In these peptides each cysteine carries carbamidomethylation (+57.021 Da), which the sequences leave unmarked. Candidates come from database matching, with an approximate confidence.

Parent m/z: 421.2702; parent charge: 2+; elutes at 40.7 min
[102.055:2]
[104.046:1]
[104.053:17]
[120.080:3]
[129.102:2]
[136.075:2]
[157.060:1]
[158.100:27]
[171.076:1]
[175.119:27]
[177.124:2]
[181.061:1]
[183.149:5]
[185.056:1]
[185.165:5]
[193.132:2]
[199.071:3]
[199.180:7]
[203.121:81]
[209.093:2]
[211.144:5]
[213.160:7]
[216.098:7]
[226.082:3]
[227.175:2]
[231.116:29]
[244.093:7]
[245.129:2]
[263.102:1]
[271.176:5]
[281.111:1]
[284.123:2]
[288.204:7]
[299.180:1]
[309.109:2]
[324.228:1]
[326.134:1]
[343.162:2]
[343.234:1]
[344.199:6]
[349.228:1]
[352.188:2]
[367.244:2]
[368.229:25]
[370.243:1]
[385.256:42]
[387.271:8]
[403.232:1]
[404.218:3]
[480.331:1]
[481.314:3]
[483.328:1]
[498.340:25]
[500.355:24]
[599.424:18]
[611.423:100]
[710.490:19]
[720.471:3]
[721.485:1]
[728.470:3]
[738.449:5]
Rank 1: MVLIPIR (99%)
Mods: none | Formula: C39H72N10O8S | Monoisotopic mass: 840.5255 Da | Mass error: +0.4 ppm | Source protein: Protein transport protein YIP1 (YIP1, P53039) | Residues: 90-96 | Taxon: Saccharomyces cerevisiae | Order not shown by the fragments: none
Peak labels: 611.423 (y5), 203.121 (a2), 385.256 (y3), 231.116 (b2), 175.119 (y1), 498.340 (y4), 368.229 (y3-NH3), 710.490 (y6), 104.053 (immonium M), 199.180 (internal LI-CO), 288.204 (y2), 213.160 (internal VL), 344.199 (b3), 271.176 (y2-NH3), 185.165 (internal VL-CO), 211.144 (internal IP), 183.149 (internal IP-CO), 481.314 (y4-NH3), 227.175 (internal LI), 367.244 (y3-H2O), 480.331 (y4-H2O), 324.228 (internal LIP)

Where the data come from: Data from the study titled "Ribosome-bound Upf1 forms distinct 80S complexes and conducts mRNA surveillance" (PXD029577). The sample is from Saccharomyces cerevisiae. The study asks when and how the nonsense-mediated mRNA decay factors Upf1, Upf2 and Upf3 associate with ribosomes in yeast. FLAG-tagged wild-type and mutant Upf proteins were immunopurified with their bound ribosomes, and the input and immunopurified ribosome fractions were analysed by mass spectrometry. Biological triplicates of each strain were measured in technical triplicate. Sample conditions: method: Orbitrap Fusion Lumos, C-terminal FLAG tag dataset. Protease for the digest: trypsin.